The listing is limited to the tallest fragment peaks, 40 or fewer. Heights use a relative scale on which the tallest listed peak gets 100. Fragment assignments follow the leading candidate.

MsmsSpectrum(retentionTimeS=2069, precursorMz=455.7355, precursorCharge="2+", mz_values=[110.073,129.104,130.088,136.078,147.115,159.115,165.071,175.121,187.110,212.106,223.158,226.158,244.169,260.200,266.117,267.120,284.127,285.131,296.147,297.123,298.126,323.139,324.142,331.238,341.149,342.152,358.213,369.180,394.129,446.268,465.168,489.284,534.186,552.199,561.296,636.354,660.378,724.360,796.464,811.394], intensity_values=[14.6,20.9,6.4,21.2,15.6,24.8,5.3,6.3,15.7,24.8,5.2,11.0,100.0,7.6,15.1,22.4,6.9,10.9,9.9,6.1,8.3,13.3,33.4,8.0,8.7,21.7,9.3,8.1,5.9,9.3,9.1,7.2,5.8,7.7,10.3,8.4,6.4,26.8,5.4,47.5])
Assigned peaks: 147.115 [y1], 260.200 [y2], 331.238 [y3], 446.268 [y4], 561.296 [y5], 724.360 [y6], 811.394 [y7], 187.110 [b2], 129.104 [y1-H2O], 130.088 [y1-NH3], 159.115 [a2], 394.129 [YDD internal], 465.168 [YDDA internal], 136.078 [imm. Y]
Leading candidate: VSYDDAIK (secure)
Elemental formula: C40H63N9O15
Monoisotopic mass: 909.4444 Da
Explained intensity: 38%
Bond coverage: 7 of 7
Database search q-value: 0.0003
Measured neutral mass: 909.456 Da

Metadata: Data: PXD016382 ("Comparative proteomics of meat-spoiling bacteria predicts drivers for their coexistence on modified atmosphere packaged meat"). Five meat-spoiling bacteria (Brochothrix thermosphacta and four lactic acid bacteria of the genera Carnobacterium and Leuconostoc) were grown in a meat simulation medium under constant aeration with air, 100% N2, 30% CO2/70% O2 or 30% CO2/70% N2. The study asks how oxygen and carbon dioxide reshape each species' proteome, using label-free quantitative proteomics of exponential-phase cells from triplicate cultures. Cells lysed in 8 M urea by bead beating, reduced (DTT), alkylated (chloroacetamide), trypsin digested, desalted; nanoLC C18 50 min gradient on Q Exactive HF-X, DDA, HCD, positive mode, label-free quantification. The sample: material: bacterial cells; medium: meat simulation medium; time: exponential growth phase. Proteins were subjected to digestion with trypsin. MS/MS on Q Exactive HF-X, fragmentation by HCD.